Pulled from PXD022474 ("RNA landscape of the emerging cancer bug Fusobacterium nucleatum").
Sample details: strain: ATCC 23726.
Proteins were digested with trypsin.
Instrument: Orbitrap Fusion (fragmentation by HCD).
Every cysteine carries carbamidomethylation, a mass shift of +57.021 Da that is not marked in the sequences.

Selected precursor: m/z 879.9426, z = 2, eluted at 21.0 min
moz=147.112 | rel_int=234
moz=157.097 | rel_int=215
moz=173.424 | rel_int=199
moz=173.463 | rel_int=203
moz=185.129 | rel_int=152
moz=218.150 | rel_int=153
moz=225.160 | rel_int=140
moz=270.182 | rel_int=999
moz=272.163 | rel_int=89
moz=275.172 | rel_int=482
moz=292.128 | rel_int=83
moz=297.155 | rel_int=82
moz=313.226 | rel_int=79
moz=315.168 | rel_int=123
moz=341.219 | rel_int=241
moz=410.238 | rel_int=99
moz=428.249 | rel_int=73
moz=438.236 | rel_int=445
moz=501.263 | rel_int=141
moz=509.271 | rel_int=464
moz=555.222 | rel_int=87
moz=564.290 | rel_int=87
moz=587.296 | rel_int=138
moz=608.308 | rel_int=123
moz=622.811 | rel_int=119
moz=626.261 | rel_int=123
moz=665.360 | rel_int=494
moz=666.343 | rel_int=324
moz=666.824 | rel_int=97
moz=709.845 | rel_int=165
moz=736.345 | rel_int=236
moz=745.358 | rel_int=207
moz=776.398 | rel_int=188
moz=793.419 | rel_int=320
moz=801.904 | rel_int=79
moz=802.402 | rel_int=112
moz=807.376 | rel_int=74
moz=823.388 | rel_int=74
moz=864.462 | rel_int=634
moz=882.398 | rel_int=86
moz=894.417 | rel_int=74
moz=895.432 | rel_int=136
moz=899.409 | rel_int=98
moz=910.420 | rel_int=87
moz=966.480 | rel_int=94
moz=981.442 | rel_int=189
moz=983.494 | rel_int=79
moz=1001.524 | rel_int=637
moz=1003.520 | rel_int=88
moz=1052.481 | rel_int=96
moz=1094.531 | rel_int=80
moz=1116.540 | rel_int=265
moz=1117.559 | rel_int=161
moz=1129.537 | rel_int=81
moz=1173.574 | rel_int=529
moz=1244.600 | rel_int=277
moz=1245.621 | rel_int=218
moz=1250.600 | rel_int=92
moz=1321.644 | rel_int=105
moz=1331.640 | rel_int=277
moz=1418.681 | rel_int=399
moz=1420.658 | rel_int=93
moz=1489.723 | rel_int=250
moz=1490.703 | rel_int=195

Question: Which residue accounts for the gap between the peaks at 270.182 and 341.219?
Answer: Observed 71.037, residue mass 71.037, matched to alanine (A).

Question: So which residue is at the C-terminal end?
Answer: Lysine, written K.

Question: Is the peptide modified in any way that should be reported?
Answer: Yes, it is modified: deamidation on N9.

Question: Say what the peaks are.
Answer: y1 (147.112) | y2 (218.150) | y3 (275.172) | y4 (438.236) | y5 (509.271) | y7 (665.360) | y8 (793.419) | y9 (864.462) | y10 (1001.524) | y10^2 (501.263) | y11 (1116.540) | y12 (1173.574) | y12^2 (587.296) | y13 (1244.600) | y13^2 (622.811) | y14 (1331.640) | y15 (1418.681) | y15^2 (709.845) | y16 (1489.723) | y16^2 (745.358) | y17^2 (801.904) | b2 (157.097) | b3 (270.182) | b4 (341.219) | b5 (428.249) | b10 (895.432) | b11 (966.480) | b12 (1094.531) | b14 (1250.600) | b15 (1321.644) | y8-17 (776.398) | y16-18^2 (736.345) | b5-18 (410.238) | a4 (313.226) | IA internal (185.129) | IAS internal (272.163) | AYG internal (292.128) | y17^2 isotope (802.402)

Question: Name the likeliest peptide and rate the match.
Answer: GVIASSAGN(deam)HAQGVAYGAK [99%]